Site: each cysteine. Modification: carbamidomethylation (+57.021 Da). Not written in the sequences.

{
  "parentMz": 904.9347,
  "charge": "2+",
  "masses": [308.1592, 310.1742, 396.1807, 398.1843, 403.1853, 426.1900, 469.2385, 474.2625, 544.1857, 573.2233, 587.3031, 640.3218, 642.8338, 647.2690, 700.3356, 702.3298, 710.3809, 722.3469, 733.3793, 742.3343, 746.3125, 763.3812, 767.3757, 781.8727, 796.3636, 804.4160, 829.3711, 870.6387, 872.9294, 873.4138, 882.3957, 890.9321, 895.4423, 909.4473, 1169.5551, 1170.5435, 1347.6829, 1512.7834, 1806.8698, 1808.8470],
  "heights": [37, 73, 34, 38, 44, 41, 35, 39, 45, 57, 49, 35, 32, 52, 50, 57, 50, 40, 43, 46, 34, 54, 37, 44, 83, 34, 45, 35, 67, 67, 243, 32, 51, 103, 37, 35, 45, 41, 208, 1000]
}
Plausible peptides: {"M[+15.9949]LEHLSSLPTQMDYK": 0.60}
Neutral mass: 1807.855 Da
Labelled peaks: 310.1742: y2 | 640.3218: b5 | 796.3636: b7-H2O | 872.9294: p-CH4SO++ | 882.3957: y7 | 909.4473: b8-H2O | 1169.5551: y10 | 1808.8470: p

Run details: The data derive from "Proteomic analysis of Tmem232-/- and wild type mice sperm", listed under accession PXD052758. Organism: Mus musculus. Sample conditions: material: sperm from caudal epididymis; time: 8 weeks old; multiplexed genotypes: Tmem232 knockout and wild type. The protease here was trypsin. The peptides were measured on timsTOF Pro. Fragment peaks have been charge-reduced to 1+ wherever their charge could be determined.